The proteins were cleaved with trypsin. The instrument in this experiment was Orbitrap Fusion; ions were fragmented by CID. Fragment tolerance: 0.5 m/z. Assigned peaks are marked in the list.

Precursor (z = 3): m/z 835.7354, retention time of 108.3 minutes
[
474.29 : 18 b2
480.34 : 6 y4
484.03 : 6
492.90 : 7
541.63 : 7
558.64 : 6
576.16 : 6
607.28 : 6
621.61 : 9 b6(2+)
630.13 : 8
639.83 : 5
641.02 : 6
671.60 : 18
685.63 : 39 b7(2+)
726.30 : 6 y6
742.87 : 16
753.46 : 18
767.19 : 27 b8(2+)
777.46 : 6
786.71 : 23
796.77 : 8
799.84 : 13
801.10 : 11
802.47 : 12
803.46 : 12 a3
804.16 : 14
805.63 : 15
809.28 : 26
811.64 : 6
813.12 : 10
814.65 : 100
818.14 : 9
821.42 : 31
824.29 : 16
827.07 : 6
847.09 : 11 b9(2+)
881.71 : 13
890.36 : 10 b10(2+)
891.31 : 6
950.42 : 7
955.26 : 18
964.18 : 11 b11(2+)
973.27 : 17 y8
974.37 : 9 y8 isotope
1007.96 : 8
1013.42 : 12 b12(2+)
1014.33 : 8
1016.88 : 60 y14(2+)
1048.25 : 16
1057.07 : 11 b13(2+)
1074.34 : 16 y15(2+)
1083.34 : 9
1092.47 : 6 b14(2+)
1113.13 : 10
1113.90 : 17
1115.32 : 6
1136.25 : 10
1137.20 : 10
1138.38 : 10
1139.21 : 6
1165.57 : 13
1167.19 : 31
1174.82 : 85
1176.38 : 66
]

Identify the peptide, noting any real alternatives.
1) [TMT6plex]-EDK[TMT6plex]YSC[Carbamidomethyl]QYC[Carbamidomethyl]SFVSAFR: 0.99